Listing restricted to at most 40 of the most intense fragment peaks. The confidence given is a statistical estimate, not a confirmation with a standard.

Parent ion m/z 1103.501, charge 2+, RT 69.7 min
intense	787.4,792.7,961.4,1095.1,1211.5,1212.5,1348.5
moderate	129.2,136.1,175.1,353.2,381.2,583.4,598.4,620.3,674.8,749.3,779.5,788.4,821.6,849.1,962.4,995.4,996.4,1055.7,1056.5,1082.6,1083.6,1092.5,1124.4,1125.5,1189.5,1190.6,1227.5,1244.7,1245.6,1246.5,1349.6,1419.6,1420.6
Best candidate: [Gln->pyro-Glu]-QVGLENYAHSYPDELSGGMR
Reliability: 99%
PTMs: cyclisation to pyroglutamate on the N-terminus
Elemental formula: C95H140N26O33S
Monoisotopic mass: 2204.9797 Da
Explained intensity: 68%
Precursor neutral mass: 2204.987 Da
Order not shown by the fragments: Q1-L4, N6-Y7, P12-D13, L15-M19
What each peak is: y9 961.4, y11 1211.5, y12 1348.5, b7 787.4, y11 isotope 1212.5, y7 749.3, y10 1124.4, y9 isotope 962.4, y12 isotope 1349.6, b11 1245.6, b4 381.2, b10 1082.6, y13 1419.6, b9 995.4, y10 isotope 1125.5, y13 isotope 1420.6, a4 353.2, b11 isotope 1246.5, y15++ 849.1, b11-H2O 1227.5, b7 isotope 788.4, y6 620.3, imm Y 136.1, b9 isotope 996.4, y12++ 674.8, b10 isotope 1083.6, y1 175.1

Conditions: Cleavage enzyme: trypsin. The instrument in this experiment was Orbitrap Fusion; ions were fragmented by HCD. Fragments were measured at unit resolution, so match them within 0.5 m/z.